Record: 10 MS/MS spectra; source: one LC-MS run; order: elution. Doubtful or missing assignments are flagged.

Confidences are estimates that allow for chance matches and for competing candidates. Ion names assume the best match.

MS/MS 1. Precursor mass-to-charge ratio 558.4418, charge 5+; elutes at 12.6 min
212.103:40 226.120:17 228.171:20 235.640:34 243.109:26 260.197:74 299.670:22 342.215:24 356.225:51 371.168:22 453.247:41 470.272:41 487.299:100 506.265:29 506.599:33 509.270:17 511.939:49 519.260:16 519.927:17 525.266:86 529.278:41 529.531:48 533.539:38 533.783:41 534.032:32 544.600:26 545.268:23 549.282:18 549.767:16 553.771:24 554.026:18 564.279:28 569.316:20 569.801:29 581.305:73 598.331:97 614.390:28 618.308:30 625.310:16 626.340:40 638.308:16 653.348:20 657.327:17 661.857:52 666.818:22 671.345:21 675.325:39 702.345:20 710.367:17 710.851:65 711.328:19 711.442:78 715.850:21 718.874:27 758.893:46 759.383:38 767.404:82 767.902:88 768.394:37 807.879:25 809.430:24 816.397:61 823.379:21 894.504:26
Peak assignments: -
What it could be: unknown
Precursor neutral mass: 2787.173 Da

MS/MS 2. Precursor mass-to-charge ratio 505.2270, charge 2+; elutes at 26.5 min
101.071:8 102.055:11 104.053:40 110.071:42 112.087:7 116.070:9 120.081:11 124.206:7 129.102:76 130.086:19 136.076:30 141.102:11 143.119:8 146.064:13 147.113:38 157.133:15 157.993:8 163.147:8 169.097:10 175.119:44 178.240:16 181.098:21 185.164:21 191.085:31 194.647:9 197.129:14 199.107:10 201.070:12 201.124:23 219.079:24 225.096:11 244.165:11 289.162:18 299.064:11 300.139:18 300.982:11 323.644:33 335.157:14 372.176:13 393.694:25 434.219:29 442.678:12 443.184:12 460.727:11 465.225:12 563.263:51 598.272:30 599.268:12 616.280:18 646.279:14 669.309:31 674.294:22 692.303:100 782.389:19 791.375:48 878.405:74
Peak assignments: 175.119 y1 +R | 434.219 y3 +VC(cam) | 563.263 y4 +E | 692.303 y5 +E | 791.375 y6 +V | 878.405 y7 +S | 219.079 b2 +MS | 674.294 y5-H2O | 201.070 b2-H2O | 300.139 b3-H2O | 191.085 a2 | 102.055 imm E | 104.053 imm M | 112.087 imm R-NH3
What it could be:
1) MSVEEVC(cam)R: very likely, 95%
Elemental formula: C39H68N12O15S2 | Calculated monoisotopic mass: 1008.4369 Da | Intensity explained: 41% | Precursor neutral mass: 1008.439 Da | Residues the ladder does not order: V6-C7

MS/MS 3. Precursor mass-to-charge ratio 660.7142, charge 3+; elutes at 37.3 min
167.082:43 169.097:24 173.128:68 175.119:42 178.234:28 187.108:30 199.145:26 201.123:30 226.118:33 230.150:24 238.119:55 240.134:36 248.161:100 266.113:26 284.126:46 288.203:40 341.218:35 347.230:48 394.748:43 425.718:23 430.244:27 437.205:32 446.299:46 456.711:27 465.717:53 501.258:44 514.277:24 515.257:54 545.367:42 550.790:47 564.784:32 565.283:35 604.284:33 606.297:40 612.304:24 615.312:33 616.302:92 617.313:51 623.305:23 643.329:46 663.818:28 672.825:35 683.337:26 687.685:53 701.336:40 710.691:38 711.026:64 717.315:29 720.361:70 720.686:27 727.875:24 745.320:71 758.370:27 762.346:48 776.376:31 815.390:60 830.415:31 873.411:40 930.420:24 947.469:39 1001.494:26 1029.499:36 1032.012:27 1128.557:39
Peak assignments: -
What it could be: unidentified
Precursor neutral mass: 1979.121 Da

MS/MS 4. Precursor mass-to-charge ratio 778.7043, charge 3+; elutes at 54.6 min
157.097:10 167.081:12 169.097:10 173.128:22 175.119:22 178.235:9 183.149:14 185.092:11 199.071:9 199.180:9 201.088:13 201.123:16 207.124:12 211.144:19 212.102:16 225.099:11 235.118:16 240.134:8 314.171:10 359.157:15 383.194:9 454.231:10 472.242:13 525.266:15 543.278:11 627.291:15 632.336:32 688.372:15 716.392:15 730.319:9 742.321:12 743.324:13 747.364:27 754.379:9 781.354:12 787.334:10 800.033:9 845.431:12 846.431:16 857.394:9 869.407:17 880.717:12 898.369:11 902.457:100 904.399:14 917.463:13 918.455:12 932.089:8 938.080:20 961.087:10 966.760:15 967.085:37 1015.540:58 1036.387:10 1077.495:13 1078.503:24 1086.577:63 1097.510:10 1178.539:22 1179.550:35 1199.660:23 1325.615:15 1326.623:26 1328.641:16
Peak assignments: -
What it could be: none found
Precursor neutral mass: 2333.091 Da
Several fragments fit a peptide of similar m/z: ASAELALGENNEVLK, charge 2, m/z 779.41; its peaks: 359.157 b4 | 472.242 b5 | 543.278 b6 | 716.392 y6 | 845.431 y7 | 902.457 y8 | 1015.540 y9 | 1086.577 y10 | 1199.660 y11

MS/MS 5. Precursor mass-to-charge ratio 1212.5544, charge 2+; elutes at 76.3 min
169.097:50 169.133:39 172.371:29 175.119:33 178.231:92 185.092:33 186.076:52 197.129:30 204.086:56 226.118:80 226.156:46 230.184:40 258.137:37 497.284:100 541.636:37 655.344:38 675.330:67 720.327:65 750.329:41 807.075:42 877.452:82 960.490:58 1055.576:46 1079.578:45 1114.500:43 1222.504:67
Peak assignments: -
What it could be: none found
Precursor neutral mass: 2423.094 Da

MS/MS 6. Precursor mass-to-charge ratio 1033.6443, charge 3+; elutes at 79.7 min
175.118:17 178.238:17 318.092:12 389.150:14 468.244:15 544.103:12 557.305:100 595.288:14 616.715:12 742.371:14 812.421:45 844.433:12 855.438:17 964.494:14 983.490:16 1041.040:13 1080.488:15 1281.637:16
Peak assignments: -
What it could be: not identified
Precursor neutral mass: 3097.911 Da

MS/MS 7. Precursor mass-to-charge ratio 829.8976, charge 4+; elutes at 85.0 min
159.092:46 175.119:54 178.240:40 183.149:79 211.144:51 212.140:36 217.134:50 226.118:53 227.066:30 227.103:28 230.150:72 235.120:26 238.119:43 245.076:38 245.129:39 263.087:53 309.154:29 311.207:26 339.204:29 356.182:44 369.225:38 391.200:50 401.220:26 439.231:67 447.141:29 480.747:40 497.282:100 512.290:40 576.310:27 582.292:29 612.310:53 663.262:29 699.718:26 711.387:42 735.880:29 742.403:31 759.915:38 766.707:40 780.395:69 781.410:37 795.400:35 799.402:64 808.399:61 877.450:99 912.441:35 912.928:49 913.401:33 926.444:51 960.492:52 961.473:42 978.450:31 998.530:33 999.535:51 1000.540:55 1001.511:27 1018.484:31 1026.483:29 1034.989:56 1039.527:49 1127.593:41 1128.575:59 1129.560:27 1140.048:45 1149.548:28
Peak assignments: -
What it could be: not identified
Precursor neutral mass: 3315.561 Da

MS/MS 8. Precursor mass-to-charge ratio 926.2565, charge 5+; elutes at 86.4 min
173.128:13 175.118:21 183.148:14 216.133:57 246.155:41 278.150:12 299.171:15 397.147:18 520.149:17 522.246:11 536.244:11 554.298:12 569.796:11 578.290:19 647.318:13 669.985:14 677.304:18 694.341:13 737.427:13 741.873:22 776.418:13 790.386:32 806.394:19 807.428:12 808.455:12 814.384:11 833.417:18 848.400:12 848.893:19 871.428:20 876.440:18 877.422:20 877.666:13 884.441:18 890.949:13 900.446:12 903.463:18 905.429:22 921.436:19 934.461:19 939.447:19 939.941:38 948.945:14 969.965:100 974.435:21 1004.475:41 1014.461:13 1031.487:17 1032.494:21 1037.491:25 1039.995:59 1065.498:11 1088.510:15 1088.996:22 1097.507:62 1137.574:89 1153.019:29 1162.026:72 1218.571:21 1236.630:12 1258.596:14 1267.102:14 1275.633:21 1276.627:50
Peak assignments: -
What it could be: unidentified
Precursor neutral mass: 4626.246 Da

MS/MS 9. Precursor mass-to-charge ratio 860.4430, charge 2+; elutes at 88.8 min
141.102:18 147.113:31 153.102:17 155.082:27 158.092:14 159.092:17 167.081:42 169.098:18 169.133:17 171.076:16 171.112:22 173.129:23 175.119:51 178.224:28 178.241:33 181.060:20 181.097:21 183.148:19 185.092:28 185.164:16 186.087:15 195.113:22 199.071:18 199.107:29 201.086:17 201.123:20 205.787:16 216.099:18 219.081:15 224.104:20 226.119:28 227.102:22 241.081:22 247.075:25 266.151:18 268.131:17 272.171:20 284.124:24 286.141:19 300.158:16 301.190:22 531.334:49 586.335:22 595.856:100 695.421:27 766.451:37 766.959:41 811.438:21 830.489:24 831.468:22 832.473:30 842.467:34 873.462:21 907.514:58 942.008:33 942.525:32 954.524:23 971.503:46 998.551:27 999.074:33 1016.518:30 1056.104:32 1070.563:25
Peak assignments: -
What it could be: no peptide assigned
Precursor neutral mass: 1718.871 Da

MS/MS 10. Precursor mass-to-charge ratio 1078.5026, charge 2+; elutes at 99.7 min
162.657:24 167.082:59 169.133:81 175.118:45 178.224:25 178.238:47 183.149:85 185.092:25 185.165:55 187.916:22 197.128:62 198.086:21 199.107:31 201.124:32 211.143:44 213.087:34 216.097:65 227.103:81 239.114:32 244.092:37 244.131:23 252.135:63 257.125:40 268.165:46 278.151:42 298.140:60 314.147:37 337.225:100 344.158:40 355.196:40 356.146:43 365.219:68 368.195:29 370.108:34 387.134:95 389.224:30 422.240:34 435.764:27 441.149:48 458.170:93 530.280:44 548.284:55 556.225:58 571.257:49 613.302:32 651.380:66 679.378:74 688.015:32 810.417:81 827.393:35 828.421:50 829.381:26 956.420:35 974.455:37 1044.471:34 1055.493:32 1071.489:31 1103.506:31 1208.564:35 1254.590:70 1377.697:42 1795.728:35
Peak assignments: -
What it could be: unknown
Precursor neutral mass: 2154.991 Da

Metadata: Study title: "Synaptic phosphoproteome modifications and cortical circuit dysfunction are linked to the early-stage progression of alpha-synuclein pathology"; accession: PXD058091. The sample comes from Mus musculus. Sample details: strain: C57; material: sensorimotor cortex homogenate; treatment: monomeric alpha-synuclein (control); time: 3 months post-injection; extract: phosphopeptide enrichment (PolyMAC). Proteins were cut into peptides with trypsin. Spectra were recorded on Orbitrap Fusion Lumos using HCD fragmentation.